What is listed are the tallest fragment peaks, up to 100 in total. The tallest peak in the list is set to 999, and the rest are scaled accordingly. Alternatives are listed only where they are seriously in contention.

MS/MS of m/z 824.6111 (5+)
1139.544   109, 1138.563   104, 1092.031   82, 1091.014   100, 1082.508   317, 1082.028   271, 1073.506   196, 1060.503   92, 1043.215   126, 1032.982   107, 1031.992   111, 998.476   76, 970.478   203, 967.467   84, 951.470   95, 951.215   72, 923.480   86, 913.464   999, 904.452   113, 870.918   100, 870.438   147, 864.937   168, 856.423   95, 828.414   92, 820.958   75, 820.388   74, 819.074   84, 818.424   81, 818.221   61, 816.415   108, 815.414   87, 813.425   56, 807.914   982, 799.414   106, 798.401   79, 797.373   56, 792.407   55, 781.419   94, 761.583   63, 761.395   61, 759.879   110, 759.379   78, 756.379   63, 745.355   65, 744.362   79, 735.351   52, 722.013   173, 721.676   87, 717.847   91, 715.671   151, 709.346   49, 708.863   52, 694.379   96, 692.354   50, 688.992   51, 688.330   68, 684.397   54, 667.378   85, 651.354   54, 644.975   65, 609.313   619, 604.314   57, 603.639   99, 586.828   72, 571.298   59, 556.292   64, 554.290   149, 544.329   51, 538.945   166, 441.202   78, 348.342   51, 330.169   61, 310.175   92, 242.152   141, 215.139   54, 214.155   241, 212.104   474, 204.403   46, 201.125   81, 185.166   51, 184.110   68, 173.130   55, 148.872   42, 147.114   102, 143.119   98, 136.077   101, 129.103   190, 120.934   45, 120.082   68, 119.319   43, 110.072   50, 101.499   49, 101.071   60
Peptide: QITDLLDAAGM(ox)KYHVYDETIPNPTDENVHKGVEVYK 0.90
Calculated monoisotopic mass: 4117.9943 Da
Precursor error: +6.0 ppm
Matched intensity: 59%
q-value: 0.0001
From protein: L-threonine dehydrogenase (C3Y92_00550, A0A4P6HFU0)
Residues the ladder does not order: Q1-I2, T3-L6, A8-T19, N27-K30, G31-V34
Peak assignments:
- y1, 147.114
- y2, 310.175
- y6, 694.379
- y10++, 586.828
- y11++, 651.354
- y12++, 708.863
- y13++, 759.379
- y14++, 807.914
- y14+++, 538.945
- y15++, 864.937
- y16++, 913.464
- y16+++, 609.313
- b2, 242.152
- b6, 684.397
- b7, 799.414
- b19++, 1091.014
- y1-H2O, 129.103
- y15-NH3++, 856.423
- y16-H2O++, 904.452
- b4-NH3, 441.202
- b5-NH3, 554.290
- b6-NH3, 667.378
- b7-H2O, 781.419
- b9-H2O, 923.480
- b15-NH3++, 828.414
- b17-NH3++, 967.467
- b18-NH3++, 1031.992
- b19-NH3++, 1082.508
- b20-H2O++, 1138.563
- a1, 101.071
- a2, 214.155
- int. PN-CO, 184.110
- int. PN, 212.104
- int. IT, 215.139
- int. ITD, 330.169
- imm H, 110.072
- imm Y, 136.077
- y13++ isotope, 759.879

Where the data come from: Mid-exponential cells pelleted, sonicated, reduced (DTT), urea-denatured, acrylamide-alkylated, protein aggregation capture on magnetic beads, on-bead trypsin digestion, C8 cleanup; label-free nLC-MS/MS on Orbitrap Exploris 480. The sample: material: cells; genotype: wild type; treatment: electron donor: methanol; dose: 20 mM; medium: sulfate basal medium with cobalt and vitamin B12; time: mid-exponential phase. The enzyme used for digestion was trypsin. Recorded with HCD fragmentation (instrument: Orbitrap Exploris 480).